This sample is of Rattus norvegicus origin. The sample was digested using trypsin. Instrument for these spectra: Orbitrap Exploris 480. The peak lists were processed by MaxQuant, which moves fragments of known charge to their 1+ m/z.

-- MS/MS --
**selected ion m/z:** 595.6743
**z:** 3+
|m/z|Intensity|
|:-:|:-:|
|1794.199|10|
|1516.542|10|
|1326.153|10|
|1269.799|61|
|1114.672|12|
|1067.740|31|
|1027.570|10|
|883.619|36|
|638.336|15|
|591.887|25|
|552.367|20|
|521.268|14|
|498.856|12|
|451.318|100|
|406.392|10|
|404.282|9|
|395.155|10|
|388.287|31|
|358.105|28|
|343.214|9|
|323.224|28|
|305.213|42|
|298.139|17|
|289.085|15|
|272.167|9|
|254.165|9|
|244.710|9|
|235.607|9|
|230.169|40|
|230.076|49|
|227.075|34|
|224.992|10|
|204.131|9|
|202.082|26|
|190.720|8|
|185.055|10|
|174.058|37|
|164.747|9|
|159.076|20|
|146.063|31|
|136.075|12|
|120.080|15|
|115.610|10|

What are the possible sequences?
(ac)-MDNLSDALK(tmtpro)K(tmtpro)
Est. probability: 0.99

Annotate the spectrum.
* 451.318 = y1
* 1269.799 = y6
* 305.213 = intact tag
* 174.058 = b1
* 883.619 = y2
* 146.063 = a1
* 1067.740 = y4
* 591.887 = y5 2+
* 289.085 = b2
* 498.856 = y3 2+

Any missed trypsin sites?
1 in total, after K9.